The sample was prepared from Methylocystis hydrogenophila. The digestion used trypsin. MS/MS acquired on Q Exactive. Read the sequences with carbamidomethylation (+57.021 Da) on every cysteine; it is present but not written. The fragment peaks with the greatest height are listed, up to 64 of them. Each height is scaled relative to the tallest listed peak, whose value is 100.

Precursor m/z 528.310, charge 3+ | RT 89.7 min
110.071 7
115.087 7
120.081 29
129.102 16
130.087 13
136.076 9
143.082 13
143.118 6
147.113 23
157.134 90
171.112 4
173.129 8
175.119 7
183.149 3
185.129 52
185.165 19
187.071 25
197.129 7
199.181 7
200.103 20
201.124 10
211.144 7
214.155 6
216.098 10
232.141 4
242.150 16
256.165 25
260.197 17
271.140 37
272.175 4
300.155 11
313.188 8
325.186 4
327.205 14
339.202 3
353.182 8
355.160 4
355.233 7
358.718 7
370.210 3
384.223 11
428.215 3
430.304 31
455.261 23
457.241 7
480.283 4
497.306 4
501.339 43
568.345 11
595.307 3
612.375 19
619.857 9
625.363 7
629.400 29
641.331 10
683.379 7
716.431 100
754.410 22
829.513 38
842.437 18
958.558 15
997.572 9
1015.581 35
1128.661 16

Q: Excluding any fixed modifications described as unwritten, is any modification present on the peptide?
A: No modification to report.

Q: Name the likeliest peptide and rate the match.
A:
1. ALAAQLGELSQAGLLK, probability 0.99

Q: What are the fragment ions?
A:
y1+: 147.113
y2+: 260.197
y4+: 430.304
y5+: 501.339
y6+: 629.400
y7+: 716.431
y7++: 358.718
y8+: 829.513
y9+: 958.558
y10+: 1015.581
y11+: 1128.661
b2+: 185.129
b3+: 256.165
b4+: 327.205
b5+: 455.261
b6+: 568.345
b7+: 625.363
b8+: 754.410
y1-H2O+: 129.102
y1-NH3+: 130.087
y6-NH3+: 612.375
y10-H2O+: 997.572
y12-H2O++: 619.857
a2+: 157.134
internal AA-CO: 115.087
internal AA: 143.082
internal LG-CO: 143.118
internal LG: 171.112
internal LS-CO: 173.129
internal GE: 187.071
internal AQ: 200.103
internal LS: 201.124
internal QL-CO: 214.155
internal SQ: 216.098
internal QL: 242.150
internal AAQ: 271.140
internal LGE: 300.155
internal AQL: 313.188
internal AGLL: 355.233
internal AQLG: 370.210
internal LAAQ: 384.223
internal QLGE: 428.215

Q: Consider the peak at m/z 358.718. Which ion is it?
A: You are looking at y7++ at m/z 358.718, which corresponds to the last 7 residues (SQAGLLK), charge 2+.

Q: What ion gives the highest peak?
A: What appears at m/z 716.431 is y7+, namely the last 7 residues (SQAGLLK), charge 1+.

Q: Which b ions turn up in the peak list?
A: b2, b3, b4, b5, b6, b7 and b8.